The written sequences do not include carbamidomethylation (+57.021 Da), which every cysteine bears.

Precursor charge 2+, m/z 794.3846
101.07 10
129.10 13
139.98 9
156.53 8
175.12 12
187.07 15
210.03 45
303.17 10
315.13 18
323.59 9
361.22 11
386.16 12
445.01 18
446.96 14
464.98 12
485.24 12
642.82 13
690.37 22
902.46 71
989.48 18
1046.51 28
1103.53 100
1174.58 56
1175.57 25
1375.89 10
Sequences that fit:
1. VGEQAGGSPDSLESVR 99%
Formula: C64H106N20O27
Mass error: +0.6 ppm
Matched intensity: 72%
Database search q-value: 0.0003
What each peak is:
m/z 175.12: y1
m/z 361.22: y3
m/z 690.37: y6
m/z 902.46: y8
m/z 989.48: y9
m/z 1046.51: y10
m/z 1103.53: y11
m/z 1174.58: y12
m/z 485.24: b5
m/z 642.82: y13-H2O^2
m/z 129.10: a2
m/z 187.07: int GE
m/z 315.13: int GEQ
m/z 386.16: int GEQA
m/z 101.07: imm Q

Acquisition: Proteins were digested with trypsin. Spectra from Q Exactive, fragmentation method HCD.